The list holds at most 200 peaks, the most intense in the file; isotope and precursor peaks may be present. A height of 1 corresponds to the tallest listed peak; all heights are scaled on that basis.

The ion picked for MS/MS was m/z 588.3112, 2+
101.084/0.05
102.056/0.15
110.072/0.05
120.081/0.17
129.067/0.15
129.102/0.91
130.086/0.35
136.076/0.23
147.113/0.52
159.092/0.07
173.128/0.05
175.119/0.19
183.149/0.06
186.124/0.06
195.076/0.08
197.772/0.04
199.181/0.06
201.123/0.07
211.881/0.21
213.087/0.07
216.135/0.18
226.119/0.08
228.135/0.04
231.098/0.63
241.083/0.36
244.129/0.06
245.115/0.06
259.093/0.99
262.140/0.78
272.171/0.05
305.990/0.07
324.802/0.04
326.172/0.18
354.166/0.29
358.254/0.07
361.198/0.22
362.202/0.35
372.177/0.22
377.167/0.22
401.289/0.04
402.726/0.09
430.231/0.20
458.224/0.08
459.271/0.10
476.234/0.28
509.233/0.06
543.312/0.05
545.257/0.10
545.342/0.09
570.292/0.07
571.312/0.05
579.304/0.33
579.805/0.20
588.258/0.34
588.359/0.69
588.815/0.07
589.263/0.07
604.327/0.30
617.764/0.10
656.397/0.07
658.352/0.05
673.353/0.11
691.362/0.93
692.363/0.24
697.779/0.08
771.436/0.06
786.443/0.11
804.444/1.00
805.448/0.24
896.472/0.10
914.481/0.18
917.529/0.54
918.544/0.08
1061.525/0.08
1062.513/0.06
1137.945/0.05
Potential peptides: {"EEILSKVDDK": "near certain"}
Mods: none
Error: -0.2 ppm
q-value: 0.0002
Observed mass: 1174.608 Da
Labelled peaks: 102.056: a1+, 129.102: y1-H2O+, 130.086: y1-NH3+, 147.113: y1+, 173.128: internal LS-CO, 201.123: internal LS, 216.135: internal SK, 231.098: a2+, 241.083: b2-H2O+, 244.129: y2-H2O+, 245.115: y2-NH3+, 259.093: b2+, 262.140: y2+, 354.166: b3-H2O+, 372.177: b3+, 377.167: y3+, 402.726: y7++, 430.231: internal SKVD, 458.224: y4-H2O+, 459.271: y8++, 476.234: y4+, 579.304: parent-H2O++, 579.805: parent-H2O++ isotope, 604.327: y5+, 673.353: y6-H2O+, 691.362: y6+, 692.363: y6+ isotope, 786.443: y7-H2O+, 804.444: y7+, 805.448: y7+ isotope, 896.472: b8-H2O+, 914.481: b8+, 917.529: y8+

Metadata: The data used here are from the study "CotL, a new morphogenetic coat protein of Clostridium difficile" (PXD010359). The sample was sourced from Clostridioides difficile 630. Sample details: strain: 630; material: spores; extract: total spore proteins, urea 8 M. Protein digestion was performed with trypsin. Recorded with HCD fragmentation (instrument: Q Exactive HF).